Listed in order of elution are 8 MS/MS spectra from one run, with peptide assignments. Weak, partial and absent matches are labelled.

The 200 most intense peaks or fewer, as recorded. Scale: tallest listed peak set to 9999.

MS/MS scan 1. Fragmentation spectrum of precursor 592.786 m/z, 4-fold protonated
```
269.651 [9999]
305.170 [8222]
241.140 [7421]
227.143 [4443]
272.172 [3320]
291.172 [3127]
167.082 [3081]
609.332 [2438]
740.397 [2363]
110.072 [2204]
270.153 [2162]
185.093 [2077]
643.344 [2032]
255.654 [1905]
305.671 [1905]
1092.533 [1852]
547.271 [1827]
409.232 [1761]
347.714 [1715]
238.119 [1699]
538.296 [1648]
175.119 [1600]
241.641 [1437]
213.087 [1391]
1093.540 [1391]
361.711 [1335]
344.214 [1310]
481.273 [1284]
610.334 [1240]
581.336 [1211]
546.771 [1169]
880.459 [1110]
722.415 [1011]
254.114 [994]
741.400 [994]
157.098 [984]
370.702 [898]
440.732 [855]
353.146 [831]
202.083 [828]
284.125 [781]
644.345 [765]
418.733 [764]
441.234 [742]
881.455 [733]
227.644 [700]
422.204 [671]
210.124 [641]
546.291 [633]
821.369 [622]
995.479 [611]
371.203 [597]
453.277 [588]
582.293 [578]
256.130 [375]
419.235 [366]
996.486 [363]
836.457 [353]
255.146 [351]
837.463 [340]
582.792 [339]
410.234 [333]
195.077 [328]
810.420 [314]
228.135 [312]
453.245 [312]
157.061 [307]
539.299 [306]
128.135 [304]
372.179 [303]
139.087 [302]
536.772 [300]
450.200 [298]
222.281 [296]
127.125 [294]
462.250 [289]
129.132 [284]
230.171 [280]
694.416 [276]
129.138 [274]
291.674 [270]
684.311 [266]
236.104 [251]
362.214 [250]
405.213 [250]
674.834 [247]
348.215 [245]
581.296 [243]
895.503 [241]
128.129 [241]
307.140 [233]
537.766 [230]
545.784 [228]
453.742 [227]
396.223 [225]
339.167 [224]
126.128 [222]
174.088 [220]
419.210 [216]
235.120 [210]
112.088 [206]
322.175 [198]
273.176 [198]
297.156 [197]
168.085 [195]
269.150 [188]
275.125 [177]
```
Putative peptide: (+229.16)-GGHGAINSPSAPDAS(+79.97)PPHHPR 99%
Fragment assignments: H immonium = 110.072, R-NH3 immonium = 112.088, reporter ion = 126.128, reporter ion = 127.125, reporter ion = 128.129, reporter ion = 128.135, reporter ion = 129.132, reporter ion = 129.138, int SP-CO = 157.098, int SP-H2O = 167.082, int SP-H2O isotope = 168.085, int NS-CO = 174.088, y1 = 175.119, int SP = 185.093, int NS = 202.083, int PD = 213.087, int IN = 228.135, tag ion = 230.171, int PH = 235.120, int PSA-H2O = 238.119, b3++ = 241.140, b3++ isotope = 241.641, y2-NH3 = 255.146, int PSA = 256.130, b4++ = 269.651, b4++ isotope = 270.153, y2 = 272.172, y2 isotope = 273.176, int HH = 275.125, int APD = 284.125, b5++ = 305.170, b5++ isotope = 305.671, y5++ = 322.175, b2 = 344.214, b6++ = 361.711, b6++ isotope = 362.214, y6++ = 370.702, y6++ isotope = 371.203, int PHH = 372.179, y7-H3PO4++ = 405.213, y3 = 409.232, y3 isotope = 410.234, b7++ = 418.733, b7++ isotope = 419.235, y8-H3PO4++ = 440.732, y8-H3PO4++ isotope = 441.234, y12+++ = 450.200, b8-H2O++ = 453.245, a3 = 453.277, b8-H2O++ isotope = 453.742, b8++ = 462.250, b3 = 481.273, b4 = 538.296, b4 isotope = 539.299, b10-NH3++ = 545.784, y4 = 546.291, y10-H3PO4++ = 546.771, b11-NH3++ = 581.296, a5 = 581.336, y11-H3PO4++ = 582.293, y11-H3PO4++ isotope = 582.792, b5 = 609.332, b5 isotope = 610.334, y5 = 643.344, y5 isotope = 644.345, b6 = 722.415, y6 = 740.397, y6 isotope = 741.400, b7 = 836.457, b7 isotope = 837.463, y8-H3PO4 = 880.459, y8-H3PO4 isotope = 881.455, y9-H3PO4 = 995.479, y9-H3PO4 isotope = 996.486, y10-H3PO4 = 1092.533, y10-H3PO4 isotope = 1093.540

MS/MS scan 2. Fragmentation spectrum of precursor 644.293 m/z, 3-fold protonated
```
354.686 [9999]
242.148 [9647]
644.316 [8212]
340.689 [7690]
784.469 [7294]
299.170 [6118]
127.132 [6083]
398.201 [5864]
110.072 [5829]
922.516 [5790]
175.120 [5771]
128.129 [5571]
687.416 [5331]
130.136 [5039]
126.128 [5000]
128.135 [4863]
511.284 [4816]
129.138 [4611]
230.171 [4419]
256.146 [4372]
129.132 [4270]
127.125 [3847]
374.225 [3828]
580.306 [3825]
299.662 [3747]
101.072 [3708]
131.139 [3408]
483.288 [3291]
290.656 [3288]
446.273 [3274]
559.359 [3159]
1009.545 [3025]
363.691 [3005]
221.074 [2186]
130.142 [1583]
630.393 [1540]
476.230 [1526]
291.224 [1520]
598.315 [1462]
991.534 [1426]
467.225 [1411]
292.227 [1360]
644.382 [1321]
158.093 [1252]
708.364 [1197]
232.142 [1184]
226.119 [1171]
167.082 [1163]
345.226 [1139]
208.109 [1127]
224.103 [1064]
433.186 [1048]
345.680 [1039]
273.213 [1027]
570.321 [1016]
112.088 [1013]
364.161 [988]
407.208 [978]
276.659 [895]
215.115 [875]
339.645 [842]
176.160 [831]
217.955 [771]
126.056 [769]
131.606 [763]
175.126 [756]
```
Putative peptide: (+229.16)-GSHSQS(+79.97)SS(+79.97)PGALTLGR 75%; else (+229.16)-GSHSQSS(+79.97)S(+79.97)PGALTLGR 15%; else (+229.16)-GSHSQS(+79.97)S(+79.97)SPGALTLGR 10%
Fragment assignments (best match): Q immonium = 101.072, H immonium = 110.072, R-NH3 immonium = 112.088, reporter ion = 126.128, reporter ion = 127.125, reporter ion = 127.132, reporter ion = 128.129, reporter ion = 128.135, reporter ion = 129.132, reporter ion = 129.138, reporter ion = 130.136, reporter ion = 130.142, reporter ion = 131.139, y1-NH3 = 158.093, y1 = 175.120, y2-NH3 = 215.115, int PGA = 226.119, tag ion = 230.171, y2 = 232.142, int GAL = 242.148, b3++ = 256.146, b4-H2O++ = 290.656, b4++ = 299.662, y3 = 345.226, b5-H2O++ = 354.686, b5++ = 363.691, b2 = 374.225, b6-H3PO4++ = 398.201, y4 = 446.273, a3 = 483.288, b3 = 511.284, y5 = 559.359, a4 = 570.321, b4-H2O = 580.306, b4 = 598.315, y6 = 630.393, y7 = 687.416, b5-H2O = 708.364, y8 = 784.469

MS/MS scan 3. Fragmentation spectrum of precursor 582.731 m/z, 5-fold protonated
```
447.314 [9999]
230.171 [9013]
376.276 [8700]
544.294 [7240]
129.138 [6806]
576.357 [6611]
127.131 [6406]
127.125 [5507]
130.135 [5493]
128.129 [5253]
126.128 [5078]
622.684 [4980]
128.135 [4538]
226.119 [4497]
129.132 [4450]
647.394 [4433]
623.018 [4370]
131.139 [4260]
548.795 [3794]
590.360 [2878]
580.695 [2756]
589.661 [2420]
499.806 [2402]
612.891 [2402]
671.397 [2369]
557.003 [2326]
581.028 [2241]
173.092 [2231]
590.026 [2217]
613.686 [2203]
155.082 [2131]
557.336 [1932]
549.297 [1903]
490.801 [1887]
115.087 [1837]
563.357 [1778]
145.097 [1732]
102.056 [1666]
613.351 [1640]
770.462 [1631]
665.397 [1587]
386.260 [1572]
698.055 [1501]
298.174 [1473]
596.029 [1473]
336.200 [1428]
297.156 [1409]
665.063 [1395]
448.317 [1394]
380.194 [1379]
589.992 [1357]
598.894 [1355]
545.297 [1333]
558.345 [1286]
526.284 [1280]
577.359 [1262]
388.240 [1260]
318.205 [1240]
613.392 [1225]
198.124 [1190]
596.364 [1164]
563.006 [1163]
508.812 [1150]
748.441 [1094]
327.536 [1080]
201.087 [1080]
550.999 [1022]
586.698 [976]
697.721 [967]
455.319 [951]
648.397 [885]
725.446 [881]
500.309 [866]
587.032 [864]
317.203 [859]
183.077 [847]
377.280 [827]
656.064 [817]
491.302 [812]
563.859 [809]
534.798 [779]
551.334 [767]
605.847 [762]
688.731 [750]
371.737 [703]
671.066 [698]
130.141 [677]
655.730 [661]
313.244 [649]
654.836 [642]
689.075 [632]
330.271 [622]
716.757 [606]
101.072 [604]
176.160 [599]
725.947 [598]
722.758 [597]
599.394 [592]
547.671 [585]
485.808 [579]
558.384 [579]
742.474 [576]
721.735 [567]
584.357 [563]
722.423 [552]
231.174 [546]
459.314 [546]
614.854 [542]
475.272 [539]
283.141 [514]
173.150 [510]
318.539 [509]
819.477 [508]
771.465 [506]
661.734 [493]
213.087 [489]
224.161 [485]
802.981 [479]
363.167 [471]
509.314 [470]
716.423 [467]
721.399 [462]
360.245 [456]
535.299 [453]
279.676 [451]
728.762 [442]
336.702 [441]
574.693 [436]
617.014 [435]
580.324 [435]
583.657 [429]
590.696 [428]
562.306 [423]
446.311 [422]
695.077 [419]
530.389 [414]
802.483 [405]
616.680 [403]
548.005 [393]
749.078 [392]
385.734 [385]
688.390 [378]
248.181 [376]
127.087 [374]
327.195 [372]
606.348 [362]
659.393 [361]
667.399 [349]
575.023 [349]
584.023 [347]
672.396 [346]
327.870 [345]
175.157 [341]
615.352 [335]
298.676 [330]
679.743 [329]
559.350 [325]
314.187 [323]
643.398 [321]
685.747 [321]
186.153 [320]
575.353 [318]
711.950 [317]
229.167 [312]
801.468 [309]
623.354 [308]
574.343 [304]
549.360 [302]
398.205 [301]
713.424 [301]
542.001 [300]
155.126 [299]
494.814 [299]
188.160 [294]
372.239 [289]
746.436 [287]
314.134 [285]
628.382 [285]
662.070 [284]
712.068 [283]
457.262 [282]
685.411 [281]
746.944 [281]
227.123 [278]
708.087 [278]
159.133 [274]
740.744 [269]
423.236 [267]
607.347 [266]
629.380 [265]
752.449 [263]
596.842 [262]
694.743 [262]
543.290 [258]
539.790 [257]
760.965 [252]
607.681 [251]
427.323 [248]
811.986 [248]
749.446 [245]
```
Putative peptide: (+229.16)-SASS(+79.97)PK(+229.16)PDTK(+229.16)VPQATAEAK(+229.16) 95%
Fragment assignments: Q immonium = 101.072, E immonium = 102.056, reporter ion = 126.128, reporter ion = 127.125, reporter ion = 127.131, reporter ion = 128.129, reporter ion = 128.135, reporter ion = 129.132, reporter ion = 129.138, reporter ion = 130.135, reporter ion = 130.141, reporter ion = 131.139, y2++ = 224.161, tag ion = 230.171, tag ion isotope = 231.174, y3-H2O++ = 279.676, int PQA = 297.156, int PDT = 314.134, b1 = 317.203, a2 = 360.245, y1 = 376.276, y1 isotope = 377.280, b2 = 388.240, int PQAT = 398.205, y2 = 447.314, y2 isotope = 448.317, b3-H2O = 457.262, b3 = 475.272, b6-H3PO4++ = 499.806, b6-H3PO4++ isotope = 500.309, b6-H2O++ = 539.790, b4-H3PO4 = 544.294, b4-H3PO4 isotope = 545.297, b6++ = 548.795, b6++ isotope = 549.297, y3-H2O = 558.345, int TK(+229.16)V = 558.384, y3-H2O isotope = 559.350, int DTK(+229.16) = 574.343, y3 = 576.357, y3 isotope = 577.359, b10+++ = 589.661, b10+++ isotope = 589.992, b8-H3PO4++ = 605.847, b8-H3PO4++ isotope = 606.348, b11+++ = 622.684, b11+++ isotope = 623.018, b11+++ 2nd isotope = 623.354, y4-H2O = 629.380, y4 = 647.394, y4 isotope = 648.397, b8++ = 654.836, int PK(+229.16)PD = 667.399, int K(+229.16)PDT = 671.397, int K(+229.16)PDT isotope = 672.396, b13+++ = 697.721, b13+++ isotope = 698.055, b14+++ = 721.399, b14+++ isotope = 721.735, y5 = 748.441, y5 isotope = 749.446, int PDTK(+229.16)V = 770.462, int PDTK(+229.16)V isotope = 771.465, y6-H2O = 801.468, y6 = 819.477

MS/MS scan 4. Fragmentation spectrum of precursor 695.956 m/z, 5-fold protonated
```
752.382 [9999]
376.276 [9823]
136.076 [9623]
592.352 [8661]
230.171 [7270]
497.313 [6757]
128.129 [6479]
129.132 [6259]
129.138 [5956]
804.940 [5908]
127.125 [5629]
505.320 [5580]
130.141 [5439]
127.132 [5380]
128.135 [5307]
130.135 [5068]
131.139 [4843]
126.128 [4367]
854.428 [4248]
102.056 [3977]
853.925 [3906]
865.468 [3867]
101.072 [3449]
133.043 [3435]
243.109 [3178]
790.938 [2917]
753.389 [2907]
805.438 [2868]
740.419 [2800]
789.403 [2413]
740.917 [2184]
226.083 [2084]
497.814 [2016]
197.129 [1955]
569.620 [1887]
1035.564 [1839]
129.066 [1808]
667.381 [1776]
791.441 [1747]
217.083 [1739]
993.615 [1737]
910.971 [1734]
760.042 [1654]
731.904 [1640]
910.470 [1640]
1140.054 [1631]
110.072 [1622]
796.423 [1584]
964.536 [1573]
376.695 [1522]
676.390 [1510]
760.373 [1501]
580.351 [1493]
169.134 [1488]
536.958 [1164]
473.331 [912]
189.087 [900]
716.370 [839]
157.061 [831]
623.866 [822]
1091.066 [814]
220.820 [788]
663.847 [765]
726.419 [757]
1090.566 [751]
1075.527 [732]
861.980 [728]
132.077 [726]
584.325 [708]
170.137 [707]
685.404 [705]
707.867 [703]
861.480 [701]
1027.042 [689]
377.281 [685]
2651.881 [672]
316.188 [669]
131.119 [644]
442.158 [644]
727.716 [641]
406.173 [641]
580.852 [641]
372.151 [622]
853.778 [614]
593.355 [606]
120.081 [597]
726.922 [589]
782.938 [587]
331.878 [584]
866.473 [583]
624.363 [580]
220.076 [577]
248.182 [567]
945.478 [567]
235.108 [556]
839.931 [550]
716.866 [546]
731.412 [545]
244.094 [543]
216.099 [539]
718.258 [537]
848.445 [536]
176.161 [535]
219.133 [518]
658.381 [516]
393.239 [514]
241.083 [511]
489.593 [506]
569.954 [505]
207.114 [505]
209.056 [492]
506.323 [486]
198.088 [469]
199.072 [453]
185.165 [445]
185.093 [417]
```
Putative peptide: (+229.16)-RRPVSVS(+79.97)PSSSQEISENQYAVIC(+57.02)SEK(+229.16) 85%; else (+229.16)-RRPVS(+79.97)VSPSSSQEISENQYAVIC(+57.02)SEK(+229.16) 15%
Fragment assignments (best match): Q immonium = 101.072, E immonium = 102.056, reporter ion = 126.128, reporter ion = 127.125, reporter ion = 127.132, reporter ion = 128.129, reporter ion = 128.135, reporter ion = 129.132, reporter ion = 129.138, reporter ion = 130.135, reporter ion = 130.141, reporter ion = 131.139, C(cam) immonium = 133.043, Y immonium = 136.076, int PV-CO = 169.134, int PS = 185.093, int SE-CO = 189.087, int PV = 197.129, int SQ-H2O = 198.088, int SE-H2O = 199.072, int YA-CO = 207.114, int SQ = 216.099, int SE = 217.083, int EN-H2O = 226.083, tag ion = 230.171, int YA = 235.108, int NQ = 243.109, int EN = 244.094, int ENQ = 372.151, y1 = 376.276, y4++ = 376.695, y1 isotope = 377.281, int NQY = 406.173, b7-H3PO4++ = 497.313, b7-H3PO4++ isotope = 497.814, y2 = 505.320, y2 isotope = 506.323, b13+++ = 569.620, b13+++ isotope = 569.954, y3 = 592.352, y3 isotope = 593.355, y9++ = 663.847, b11-H3PO4++ = 676.390, b11-H2O++ = 716.370, b11-H2O++ isotope = 716.866, b12-H3PO4++ = 740.419, b12-H3PO4++ isotope = 740.917, y4 = 752.382, y4 isotope = 753.389, b18+++ = 760.042, b18+++ isotope = 760.373, b12++ = 789.403, b13-H3PO4++ = 804.940, b13-H3PO4++ isotope = 805.438, y5-NH3 = 848.445, b13++ = 853.925, b13++ isotope = 854.428, b14-H3PO4++ = 861.480, b14-H3PO4++ isotope = 861.980, y5 = 865.468, y5 isotope = 866.473, b14++ = 910.470, b14++ isotope = 910.971, b15-NH3++ = 945.478, y6 = 964.536, b7-H3PO4 = 993.615, y7 = 1035.564, b17++ = 1075.527, b18-H3PO4++ = 1090.566, b18-H3PO4++ isotope = 1091.066

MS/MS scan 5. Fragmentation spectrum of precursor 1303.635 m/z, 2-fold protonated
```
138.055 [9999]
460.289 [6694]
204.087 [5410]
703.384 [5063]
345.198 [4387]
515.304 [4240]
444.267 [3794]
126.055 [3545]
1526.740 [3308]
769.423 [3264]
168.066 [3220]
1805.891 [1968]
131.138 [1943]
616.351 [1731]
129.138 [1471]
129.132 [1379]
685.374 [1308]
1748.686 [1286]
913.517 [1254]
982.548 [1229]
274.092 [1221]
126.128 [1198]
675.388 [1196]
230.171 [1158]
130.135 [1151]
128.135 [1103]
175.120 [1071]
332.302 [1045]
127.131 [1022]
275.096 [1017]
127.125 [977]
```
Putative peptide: (+229.16)-DVATSPIS(+79.97)PTENNTTPPDALTR 85%
Fragment assignments: reporter ion = 126.128, reporter ion = 127.125, reporter ion = 127.131, reporter ion = 128.135, reporter ion = 129.132, reporter ion = 129.138, reporter ion = 130.135, reporter ion = 131.138, y1 = 175.120, tag ion = 230.171, b1 = 345.198, b2 = 444.267, y4 = 460.289, b3 = 515.304, b4 = 616.351, a5 = 675.388, b5-H2O = 685.374, b5 = 703.384, y7 = 769.423, b7 = 913.517, b8-H3PO4 = 982.548, y14 = 1526.740

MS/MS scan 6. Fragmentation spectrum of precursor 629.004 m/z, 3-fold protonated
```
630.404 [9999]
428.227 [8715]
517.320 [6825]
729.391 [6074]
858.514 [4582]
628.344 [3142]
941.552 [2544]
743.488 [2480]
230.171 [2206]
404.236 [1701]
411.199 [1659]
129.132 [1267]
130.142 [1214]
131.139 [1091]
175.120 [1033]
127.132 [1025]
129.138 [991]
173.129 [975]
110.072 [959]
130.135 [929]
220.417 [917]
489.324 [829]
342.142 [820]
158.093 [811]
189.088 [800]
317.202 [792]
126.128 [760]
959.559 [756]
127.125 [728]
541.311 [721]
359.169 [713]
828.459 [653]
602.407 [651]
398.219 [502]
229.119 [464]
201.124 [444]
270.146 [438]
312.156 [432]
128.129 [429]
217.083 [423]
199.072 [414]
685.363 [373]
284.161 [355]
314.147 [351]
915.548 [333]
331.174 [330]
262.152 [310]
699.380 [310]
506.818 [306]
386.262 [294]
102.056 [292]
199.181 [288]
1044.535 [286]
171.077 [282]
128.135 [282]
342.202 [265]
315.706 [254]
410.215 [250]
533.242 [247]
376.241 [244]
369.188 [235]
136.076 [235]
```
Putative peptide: (+229.16)-SSLLLDTVTSIPS(+79.97)SR 90%; else (+229.16)-SSLLLDTVTSIPSS(+79.97)R 5%
Fragment assignments (best match): reporter ion = 126.128, reporter ion = 127.125, reporter ion = 127.132, reporter ion = 128.129, reporter ion = 128.135, reporter ion = 129.132, reporter ion = 129.138, reporter ion = 130.135, reporter ion = 130.142, reporter ion = 131.139, y1-NH3 = 158.093, int TS-H2O = 171.077, int SL-CO = 173.129, y1 = 175.120, int TS = 189.088, int DT-H2O = 199.072, int SL = 201.124, int DT = 217.083, int LD = 229.119, tag ion = 230.171, y2 = 262.152, b1 = 317.202, y3-H3PO4 = 331.174, int LLD = 342.202, a2 = 376.241, b2 = 404.236, y4-H3PO4 = 428.227, a3 = 489.324, b3 = 517.320, y5-H3PO4 = 541.311, y7-H3PO4 = 729.391, b5 = 743.488, y8-H3PO4 = 828.459, b6 = 858.514, b7-H2O = 941.552, b7 = 959.559, y10-H3PO4 = 1044.535

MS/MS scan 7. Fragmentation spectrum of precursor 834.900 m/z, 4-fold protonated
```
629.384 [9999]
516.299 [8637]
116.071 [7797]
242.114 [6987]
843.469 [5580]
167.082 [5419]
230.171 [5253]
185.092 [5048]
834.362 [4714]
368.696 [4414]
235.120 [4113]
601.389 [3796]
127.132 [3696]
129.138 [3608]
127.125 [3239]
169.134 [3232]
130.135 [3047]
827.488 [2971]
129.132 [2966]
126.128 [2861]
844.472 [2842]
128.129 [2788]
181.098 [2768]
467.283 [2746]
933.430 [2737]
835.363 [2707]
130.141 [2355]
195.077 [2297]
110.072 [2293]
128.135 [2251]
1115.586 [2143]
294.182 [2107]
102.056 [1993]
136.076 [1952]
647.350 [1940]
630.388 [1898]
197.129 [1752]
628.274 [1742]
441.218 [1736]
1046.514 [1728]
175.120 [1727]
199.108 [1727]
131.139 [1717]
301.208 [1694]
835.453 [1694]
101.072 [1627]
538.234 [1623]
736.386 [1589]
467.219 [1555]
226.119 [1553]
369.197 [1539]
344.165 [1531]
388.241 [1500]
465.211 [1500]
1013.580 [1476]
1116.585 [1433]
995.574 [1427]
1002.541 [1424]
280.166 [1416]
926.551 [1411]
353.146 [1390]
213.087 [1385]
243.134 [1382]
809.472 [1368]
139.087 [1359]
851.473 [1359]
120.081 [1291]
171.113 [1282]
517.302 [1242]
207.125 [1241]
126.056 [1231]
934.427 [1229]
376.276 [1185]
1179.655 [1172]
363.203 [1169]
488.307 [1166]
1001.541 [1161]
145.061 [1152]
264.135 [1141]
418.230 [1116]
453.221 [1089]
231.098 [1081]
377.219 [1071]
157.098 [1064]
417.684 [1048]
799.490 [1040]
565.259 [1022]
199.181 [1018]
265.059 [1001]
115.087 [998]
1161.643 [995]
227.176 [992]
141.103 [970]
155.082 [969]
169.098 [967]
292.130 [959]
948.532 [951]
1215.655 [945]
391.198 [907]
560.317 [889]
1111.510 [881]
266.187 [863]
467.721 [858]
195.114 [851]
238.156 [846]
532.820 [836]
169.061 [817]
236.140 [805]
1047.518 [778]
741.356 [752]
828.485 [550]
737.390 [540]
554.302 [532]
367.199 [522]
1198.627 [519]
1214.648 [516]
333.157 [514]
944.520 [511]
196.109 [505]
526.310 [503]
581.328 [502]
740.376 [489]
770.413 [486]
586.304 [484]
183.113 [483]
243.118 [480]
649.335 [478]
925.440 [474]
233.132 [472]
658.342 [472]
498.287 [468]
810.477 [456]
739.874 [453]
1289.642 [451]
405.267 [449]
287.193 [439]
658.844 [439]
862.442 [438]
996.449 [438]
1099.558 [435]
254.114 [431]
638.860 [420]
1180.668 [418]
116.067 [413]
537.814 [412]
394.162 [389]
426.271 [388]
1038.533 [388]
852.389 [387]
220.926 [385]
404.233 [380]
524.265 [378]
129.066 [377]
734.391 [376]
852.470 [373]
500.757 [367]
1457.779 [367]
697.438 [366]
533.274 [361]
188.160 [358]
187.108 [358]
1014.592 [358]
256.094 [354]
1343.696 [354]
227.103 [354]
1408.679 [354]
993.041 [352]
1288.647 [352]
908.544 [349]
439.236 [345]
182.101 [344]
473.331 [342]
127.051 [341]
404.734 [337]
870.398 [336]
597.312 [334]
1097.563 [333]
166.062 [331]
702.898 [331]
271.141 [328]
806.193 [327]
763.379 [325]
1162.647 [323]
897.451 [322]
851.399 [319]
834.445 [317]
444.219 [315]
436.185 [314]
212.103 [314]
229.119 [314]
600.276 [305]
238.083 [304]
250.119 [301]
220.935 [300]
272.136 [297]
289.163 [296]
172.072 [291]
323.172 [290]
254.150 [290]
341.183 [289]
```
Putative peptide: (+229.16)-GTQLPTVSPS(+79.97)PPVM(+15.99)IPTVPHTEYIEGS(+79.97)P 70%; else (+229.16)-GTQLPTVS(+79.97)PSPPVM(+15.99)IPTVPHTEYIEGS(+79.97)P 10%
Fragment assignments (best match): Q immonium = 101.072, E immonium = 102.056, H immonium = 110.072, y1 = 116.071, reporter ion = 126.128, reporter ion = 127.125, reporter ion = 127.132, reporter ion = 128.129, reporter ion = 128.135, reporter ion = 129.132, reporter ion = 129.138, reporter ion = 130.135, reporter ion = 130.141, reporter ion = 131.139, Y immonium = 136.076, y2-H3PO4 = 185.092, tag ion = 230.171, y3-H3PO4 = 242.114, y3-H3PO4 isotope = 243.118, y2-H2O = 265.059, b1 = 287.193, int PPV = 294.182, int PVM(+15.99) = 344.165, b2 = 388.241, int TEY = 394.162, int PPVM(+15.99) = 441.218, int PHTE = 465.211, a3 = 488.307, b3-H2O = 498.287, b3 = 516.299, b3 isotope = 517.302, int PPVM(+15.99)I = 554.302, a4 = 601.389, int PHTEY = 628.274, b4 = 629.384, b4 isotope = 630.388, int PHTEYI = 741.356, a6 = 799.490, b6-H2O = 809.472, b6-H2O isotope = 810.477, b6 = 827.488, b6 isotope = 828.485, b7-H2O = 908.544, b7 = 926.551, y16++ = 933.430, b8-H2O = 995.574, b8 = 1013.580, b8 isotope = 1014.592, y10-H3PO4 = 1111.510, b10-H3PO4 = 1179.655, b10-H3PO4 isotope = 1180.668, y13-H3PO4 = 1408.679

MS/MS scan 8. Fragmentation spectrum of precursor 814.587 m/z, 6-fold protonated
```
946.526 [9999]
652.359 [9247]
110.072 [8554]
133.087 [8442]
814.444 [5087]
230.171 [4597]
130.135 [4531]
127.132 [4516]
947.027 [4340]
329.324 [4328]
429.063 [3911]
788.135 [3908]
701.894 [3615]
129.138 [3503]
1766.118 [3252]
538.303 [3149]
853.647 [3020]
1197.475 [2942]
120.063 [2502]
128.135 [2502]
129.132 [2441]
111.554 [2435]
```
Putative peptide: (+229.16)-GSY(+79.97)M(+15.99)EVEDNRSQVETEDLILK(+229.16)PGVVHVIDIDRGEEK(+229.16) 35%; else (+229.16)-GS(+79.97)YM(+15.99)EVEDNRSQVETEDLILK(+229.16)PGVVHVIDIDRGEEK(+229.16) 20%
Fragment assignments (best match): H immonium = 110.072, reporter ion = 127.132, reporter ion = 128.135, reporter ion = 129.132, reporter ion = 129.138, reporter ion = 130.135, tag ion = 230.171, y7++ = 538.303, y9++ = 652.359, y10++ = 701.894, y17+++ = 788.135, y15++ = 946.526, y15++ isotope = 947.027

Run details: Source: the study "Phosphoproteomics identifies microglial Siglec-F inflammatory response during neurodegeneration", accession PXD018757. The sample was sourced from Mus musculus. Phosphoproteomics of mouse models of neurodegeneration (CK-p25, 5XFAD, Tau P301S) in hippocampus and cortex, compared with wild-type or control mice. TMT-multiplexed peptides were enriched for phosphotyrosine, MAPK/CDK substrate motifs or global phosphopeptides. Recorded for this sample: method: TMT labelled, phosphopeptide enrichment, LC-MS/MS. The digest was prepared with trypsin. Fragmentation method: HCD.